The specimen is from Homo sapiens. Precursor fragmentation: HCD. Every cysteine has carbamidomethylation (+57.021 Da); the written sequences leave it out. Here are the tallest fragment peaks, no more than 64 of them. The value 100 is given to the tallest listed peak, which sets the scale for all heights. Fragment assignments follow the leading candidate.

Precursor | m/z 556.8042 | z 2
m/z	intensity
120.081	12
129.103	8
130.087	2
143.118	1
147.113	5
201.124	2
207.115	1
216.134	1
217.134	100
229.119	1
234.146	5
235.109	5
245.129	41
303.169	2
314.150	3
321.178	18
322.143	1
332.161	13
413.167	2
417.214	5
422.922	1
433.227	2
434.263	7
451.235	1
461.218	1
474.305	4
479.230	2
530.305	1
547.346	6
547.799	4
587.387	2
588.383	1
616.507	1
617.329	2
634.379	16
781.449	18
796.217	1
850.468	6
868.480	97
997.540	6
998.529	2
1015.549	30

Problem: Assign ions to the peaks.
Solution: y1 +K at 147.11, y2 +S at 234.15, y3 +S at 321.18, y4 +L at 434.26, y5 +L at 547.35, y6 +S at 634.38, y7 +F at 781.45, y8 +S at 868.48, y9 +F at 1015.55, b2 +PF at 245.13, b3 +S at 332.16, b4 +F at 479.23, y1-H2O at 129.10, y1-NH3 at 130.09, y2-H2O at 216.13, y3-H2O at 303.17, y8-H2O at 850.47, y9-H2O at 997.54, y9-NH3 at 998.53, b3-H2O at 314.15, b4-H2O at 461.22, a2 at 217.13, a4 at 451.24, precursor-H2O^2 at 547.80, SL internal at 201.12, FS-CO internal at 207.12, FS internal at 235.11, SFS internal at 322.14, imm F at 120.08

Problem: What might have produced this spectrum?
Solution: PFSFSLLSSK
Assignment confidence: almost certain